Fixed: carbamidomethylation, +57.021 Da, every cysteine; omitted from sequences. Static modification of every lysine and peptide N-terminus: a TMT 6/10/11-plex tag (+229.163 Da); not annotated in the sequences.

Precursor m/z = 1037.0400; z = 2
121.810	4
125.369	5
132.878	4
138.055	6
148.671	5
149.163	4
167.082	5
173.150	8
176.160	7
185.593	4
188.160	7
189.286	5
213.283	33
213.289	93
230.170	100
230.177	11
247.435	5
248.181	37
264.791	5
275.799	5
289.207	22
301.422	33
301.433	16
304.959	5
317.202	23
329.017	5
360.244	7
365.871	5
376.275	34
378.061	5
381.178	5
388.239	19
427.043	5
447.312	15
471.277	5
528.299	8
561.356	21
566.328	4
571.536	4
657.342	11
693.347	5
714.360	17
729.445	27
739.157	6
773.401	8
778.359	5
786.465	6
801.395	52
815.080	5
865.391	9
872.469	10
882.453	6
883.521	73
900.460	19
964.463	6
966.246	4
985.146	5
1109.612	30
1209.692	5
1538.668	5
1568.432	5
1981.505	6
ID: SAM[Oxidation]GEGSVPEPGPANAK, probability 99%
PTMs: oxidation on M3
Formula: C82[13C]8H147N21[15N]2O30S
Calculated monoisotopic mass: 2072.0614 Da
Precursor mass error: +2.0 ppm
Matched intensity: 56%
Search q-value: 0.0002
Organism: Mus musculus
Observed mass: 2072.065 Da
Order not fixed by the main ion series: M3-G6, P9-E10, P13-A14
Assigned peaks:
230.17,tag ion
289.21,a1
317.20,b1
360.24,a2
376.28,y1
381.18,internal PEPG
388.24,b2
447.31,y2
471.28,b3-CH4SO
528.30,b4-CH4SO
561.36,y3
657.34,b5-CH4SO
714.36,b6-CH4SO
729.45,y5
778.36,b6
786.47,y6
801.40,b7-CH4SO
865.39,b7
883.52,y7
900.46,b8-CH4SO
964.46,b8
1109.61,y9

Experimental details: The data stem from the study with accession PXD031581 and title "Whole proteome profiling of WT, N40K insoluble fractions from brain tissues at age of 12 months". The sample material stems from Mus musculus. Proteins were digested with trypsin. Peptides were fragmented with HCD and the spectra were recorded on Q Exactive HF.